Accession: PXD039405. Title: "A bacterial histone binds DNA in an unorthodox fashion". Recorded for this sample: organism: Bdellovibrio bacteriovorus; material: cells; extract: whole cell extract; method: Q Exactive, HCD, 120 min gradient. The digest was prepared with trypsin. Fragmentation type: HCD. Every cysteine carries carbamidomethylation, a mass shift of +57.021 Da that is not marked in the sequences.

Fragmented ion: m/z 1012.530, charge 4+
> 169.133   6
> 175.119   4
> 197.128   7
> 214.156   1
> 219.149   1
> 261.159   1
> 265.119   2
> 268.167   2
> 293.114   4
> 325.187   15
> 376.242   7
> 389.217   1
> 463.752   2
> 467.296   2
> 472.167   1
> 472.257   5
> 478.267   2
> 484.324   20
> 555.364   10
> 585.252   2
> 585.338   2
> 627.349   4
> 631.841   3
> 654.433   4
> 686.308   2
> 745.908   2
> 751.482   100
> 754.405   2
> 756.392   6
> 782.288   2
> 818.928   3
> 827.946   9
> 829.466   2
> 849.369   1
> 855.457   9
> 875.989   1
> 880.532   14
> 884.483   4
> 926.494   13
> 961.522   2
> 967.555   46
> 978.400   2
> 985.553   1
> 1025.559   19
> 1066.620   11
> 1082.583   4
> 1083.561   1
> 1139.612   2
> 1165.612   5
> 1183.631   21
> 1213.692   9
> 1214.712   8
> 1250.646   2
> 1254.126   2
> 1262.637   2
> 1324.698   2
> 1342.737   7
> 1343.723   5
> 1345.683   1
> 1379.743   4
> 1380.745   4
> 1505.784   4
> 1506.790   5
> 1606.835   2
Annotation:
- y1, 175.119
- y4, 484.324
- y5, 555.364
- y6, 654.433
- y7, 751.482
- y7++, 376.242
- y8, 880.532
- y9, 967.555
- y10, 1066.620
- y11, 1213.692
- y12, 1342.737
- y13, 1505.784
- y14, 1606.835
- b6, 627.349
- b7, 756.392
- b8, 855.457
- b9, 926.494
- b9++, 463.752
- b10, 1025.559
- b11, 1082.583
- b12, 1183.631
- b14, 1379.743
- b15++, 754.405
- b16++, 827.946
- b17++, 884.483
- y4-NH3, 467.296
- b12-H2O, 1165.612
- b13-H2O++, 631.841
- b15-NH3++, 745.908
- b16-H2O++, 818.928
- b17-NH3++, 875.989
- b19-H2O++, 961.522
- b25-H2O++, 1262.637
- int(PV-CO), 169.133
- int(PV), 197.128
- int(FL), 261.159
- int(TY), 265.119
- int(PVA), 268.167
- int(YE), 293.114
- int(PVQ), 325.187
- int(QFL), 389.217
- int(PVQF), 472.257
- int(PVQFL), 585.338
- b14 isotope, 1380.745
- y13 isotope, 1506.790
Rank 1: KLQGAEEVAVGTPVQFLATLDSDATYEFVSEPVAPVIR
Reliability: 0.99
Modifications: none; Molecular formula: C183H288N44O59; Explained intensity: 91%; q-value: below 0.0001; Protein match: Uncharacterized protein (B9G79_15850, A0A1Z3NBW7); Location: 207-244; Observed mass: 4046.091 Da; Residues whose order the peaks leave open: K1-E6, P13-V14, A18-A24, P35-I37